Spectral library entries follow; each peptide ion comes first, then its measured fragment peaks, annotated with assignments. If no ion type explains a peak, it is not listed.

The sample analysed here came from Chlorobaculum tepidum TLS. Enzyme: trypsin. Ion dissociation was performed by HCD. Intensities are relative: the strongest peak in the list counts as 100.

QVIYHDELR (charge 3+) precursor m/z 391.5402
(200.139 : 13) (a2)
(210.124 : 37) (b2-H2O)
(211.108 : 11) (b2-NH3)
(228.134 : 18) (b2)
(245.077 : 11) (int DE)
(253.093 : 14) (int HD)
(271.176 : 25) (y2-NH3)
(273.135 : 10) (int YH-CO)
(288.203 : 92) (y2)
(301.129 : 21) (int YH)
(323.208 : 27) (b3-H2O)
(335.169 : 97) (y5 2+)
(416.701 : 25) (y6 2+)
(417.245 : 41) (y3)
(486.271 : 12) (b4-H2O)
(532.272 : 100) (y4)
(669.331 : 48) (y5)
(832.393 : 23) (y6)
Confidence: high, 99%

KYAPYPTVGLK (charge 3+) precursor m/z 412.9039
(260.196 : 37) (y2)
(307.696 : 29) (y6 2+)
(317.218 : 80) (y3)
(345.192 : 33) (b3-H2O)
(355.197 : 38) (int PTVG)
(363.203 : 89) (b3)
(416.287 : 59) (y4)
(442.245 : 30) (b4-H2O)
(460.255 : 39) (b4)
(517.334 : 58) (y5)
(596.379 : 24) (y6-H2O)
(614.386 : 100) (y6)
(623.319 : 32) (b5)
Confidence: high, 99%